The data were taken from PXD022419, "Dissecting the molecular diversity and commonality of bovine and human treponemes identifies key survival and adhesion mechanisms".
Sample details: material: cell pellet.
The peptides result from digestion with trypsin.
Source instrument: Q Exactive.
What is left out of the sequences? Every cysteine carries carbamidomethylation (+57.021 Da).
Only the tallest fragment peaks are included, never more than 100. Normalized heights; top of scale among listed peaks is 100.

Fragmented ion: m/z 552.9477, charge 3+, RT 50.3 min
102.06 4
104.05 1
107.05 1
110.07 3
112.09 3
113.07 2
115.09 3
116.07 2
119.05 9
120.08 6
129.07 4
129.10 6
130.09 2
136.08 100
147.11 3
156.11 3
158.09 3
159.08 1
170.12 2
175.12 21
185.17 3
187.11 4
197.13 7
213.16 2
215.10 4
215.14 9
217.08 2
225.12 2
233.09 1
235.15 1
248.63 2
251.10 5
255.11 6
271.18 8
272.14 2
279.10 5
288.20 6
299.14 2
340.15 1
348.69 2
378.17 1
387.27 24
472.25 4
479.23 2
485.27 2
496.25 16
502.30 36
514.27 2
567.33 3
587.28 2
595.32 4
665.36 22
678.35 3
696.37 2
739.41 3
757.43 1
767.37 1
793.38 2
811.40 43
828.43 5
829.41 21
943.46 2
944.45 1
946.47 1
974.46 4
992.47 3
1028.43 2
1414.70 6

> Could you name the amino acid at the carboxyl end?
Arginine (R).

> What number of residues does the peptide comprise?
Peptide length = 13 residues.

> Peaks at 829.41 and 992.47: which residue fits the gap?
Measured gap 163.06 versus residue mass 163.06: a match to tyrosine (Y).

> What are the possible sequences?
EIDRVTDYYDVIR (confidence 99%)

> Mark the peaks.
175.12 (y1) | 288.20 (y2) | 387.27 (y3) | 502.30 (y4) | 665.36 (y5) | 828.43 (y6) | 943.46 (y7) | 1414.70 (y11) | 514.27 (b4) | 829.41 (b7) | 992.47 (b8) | 158.09 (y1-NH3) | 271.18 (y2-NH3) | 485.27 (y4-NH3) | 225.12 (b2-H2O) | 340.15 (b3-H2O) | 496.25 (b4-H2O) | 248.63 (b4-H2O^2) | 595.32 (b5-H2O) | 696.37 (b6-H2O) | 348.69 (b6-H2O^2) | 811.40 (b7-H2O) | 974.46 (b8-H2O) | 102.06 (a1) | 215.14 (a2) | 185.17 (int. VI-CO) | 187.11 (int. DV-CO) | 213.16 (int. VI) | 215.10 (int. DV) | 217.08 (int. TD) | 251.10 (int. DY-CO) | 272.14 (int. DR) | 279.10 (int. DY) | 378.17 (int. YDV) | 472.25 (int. DRVT) | 112.09 (immonium R-NH3) | 136.08 (immonium Y)

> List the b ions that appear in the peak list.
b4, b7 and b8.

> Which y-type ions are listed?
y1, y2, y3, y4, y5, y6, y7 and y11.

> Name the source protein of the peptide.
CRISPR-associated endoribonuclease cas2 (HMPREF9195_01713, A0AA87NQI4, Treponema medium), residues 51 to 63.